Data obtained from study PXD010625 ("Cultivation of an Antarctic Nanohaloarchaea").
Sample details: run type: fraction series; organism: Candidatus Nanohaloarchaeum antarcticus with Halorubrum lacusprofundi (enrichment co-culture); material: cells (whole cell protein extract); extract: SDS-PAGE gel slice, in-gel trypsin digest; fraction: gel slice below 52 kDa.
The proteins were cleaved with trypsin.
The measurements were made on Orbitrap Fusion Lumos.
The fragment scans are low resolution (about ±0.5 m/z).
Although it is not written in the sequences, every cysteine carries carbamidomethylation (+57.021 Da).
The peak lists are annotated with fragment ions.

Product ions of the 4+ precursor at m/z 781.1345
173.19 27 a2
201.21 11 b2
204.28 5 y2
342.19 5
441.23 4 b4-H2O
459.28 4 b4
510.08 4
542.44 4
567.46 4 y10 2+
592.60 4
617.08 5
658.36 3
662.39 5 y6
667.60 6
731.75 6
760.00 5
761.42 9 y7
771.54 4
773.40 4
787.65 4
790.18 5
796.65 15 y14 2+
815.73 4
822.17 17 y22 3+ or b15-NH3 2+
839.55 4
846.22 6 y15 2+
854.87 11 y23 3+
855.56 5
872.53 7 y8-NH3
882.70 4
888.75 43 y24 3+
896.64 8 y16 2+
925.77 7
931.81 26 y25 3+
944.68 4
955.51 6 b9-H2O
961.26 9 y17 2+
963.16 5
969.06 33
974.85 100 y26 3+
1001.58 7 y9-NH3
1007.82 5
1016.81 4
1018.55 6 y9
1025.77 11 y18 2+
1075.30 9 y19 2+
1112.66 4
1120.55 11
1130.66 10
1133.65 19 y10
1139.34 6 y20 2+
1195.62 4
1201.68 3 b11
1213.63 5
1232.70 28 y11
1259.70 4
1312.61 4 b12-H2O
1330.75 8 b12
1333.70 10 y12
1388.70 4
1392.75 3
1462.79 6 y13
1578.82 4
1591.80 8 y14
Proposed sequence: TVEETVGEKVEETVEETVDEKVEETVGK
Assignment confidence: 0.99
Share of listed intensity explained: 71% | Bond coverage: 19 of 27 | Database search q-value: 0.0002 | Order taken from the database: T1-V2, V6-E8, E20-K21, E23-V26, G27-K28